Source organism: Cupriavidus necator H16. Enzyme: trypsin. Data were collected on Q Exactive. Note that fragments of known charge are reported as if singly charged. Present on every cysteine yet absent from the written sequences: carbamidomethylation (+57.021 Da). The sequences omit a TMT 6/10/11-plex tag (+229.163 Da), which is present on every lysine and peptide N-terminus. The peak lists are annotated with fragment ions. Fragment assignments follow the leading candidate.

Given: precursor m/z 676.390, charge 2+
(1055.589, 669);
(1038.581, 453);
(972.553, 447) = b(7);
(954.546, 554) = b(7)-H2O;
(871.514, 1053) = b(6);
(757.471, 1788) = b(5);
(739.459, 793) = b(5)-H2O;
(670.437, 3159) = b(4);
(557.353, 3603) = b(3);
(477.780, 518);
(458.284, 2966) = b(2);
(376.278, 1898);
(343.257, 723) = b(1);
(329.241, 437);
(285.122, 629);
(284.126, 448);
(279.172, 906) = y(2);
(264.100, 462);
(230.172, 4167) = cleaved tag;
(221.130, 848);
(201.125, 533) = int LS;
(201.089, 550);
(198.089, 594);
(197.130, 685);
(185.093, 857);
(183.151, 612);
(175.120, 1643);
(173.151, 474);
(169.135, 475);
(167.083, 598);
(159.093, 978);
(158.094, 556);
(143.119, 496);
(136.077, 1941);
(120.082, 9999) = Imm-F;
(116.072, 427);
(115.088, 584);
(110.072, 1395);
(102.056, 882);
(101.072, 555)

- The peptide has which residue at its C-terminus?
  L/I (leucine or isoleucine).

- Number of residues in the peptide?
  Length: 10 residues.

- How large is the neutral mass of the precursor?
  With 1.00728 as the proton mass, (m/z − 1.00728) × 2 = 1350.765 Da.

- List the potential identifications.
  LDVLSNTTFL
Confidence: high, 99%

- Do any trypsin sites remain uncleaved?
  No site was missed.

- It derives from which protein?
  Fructose-1,6-bisphosphatase class 1 2 (fbp2, P19911), residues 77 to 86 (other genes whose proteins hold it: 1).